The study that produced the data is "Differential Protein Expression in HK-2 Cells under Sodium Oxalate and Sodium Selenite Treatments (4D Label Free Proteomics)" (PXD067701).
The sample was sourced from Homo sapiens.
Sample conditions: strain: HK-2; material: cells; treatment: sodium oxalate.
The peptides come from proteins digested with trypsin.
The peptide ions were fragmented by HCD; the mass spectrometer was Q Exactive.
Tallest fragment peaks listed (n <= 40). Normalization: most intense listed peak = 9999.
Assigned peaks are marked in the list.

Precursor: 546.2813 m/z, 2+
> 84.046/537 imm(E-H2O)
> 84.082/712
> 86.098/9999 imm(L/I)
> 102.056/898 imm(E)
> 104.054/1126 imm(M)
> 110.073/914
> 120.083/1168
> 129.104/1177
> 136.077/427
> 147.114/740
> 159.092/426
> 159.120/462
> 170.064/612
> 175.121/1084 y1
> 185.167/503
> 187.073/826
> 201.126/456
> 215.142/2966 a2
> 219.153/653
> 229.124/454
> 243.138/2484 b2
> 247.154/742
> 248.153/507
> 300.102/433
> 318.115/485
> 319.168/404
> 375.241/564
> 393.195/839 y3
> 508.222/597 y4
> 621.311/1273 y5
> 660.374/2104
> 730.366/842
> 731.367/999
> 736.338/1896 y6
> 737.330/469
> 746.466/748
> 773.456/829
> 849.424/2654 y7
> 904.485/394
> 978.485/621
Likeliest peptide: LEIDLDSMR (99%)
Modified residues: none
Theoretical neutral mass: 1090.5329 Da
Mass error: +13.9 ppm
Intensity explained: 57%
Protein match: Keratin, type I cytoskeletal 18 (KRT18, P05783)
Protein positions: 306-314
Neutral mass: 1090.548 Da
Residues the ladder does not order: L1-E2, S7-M8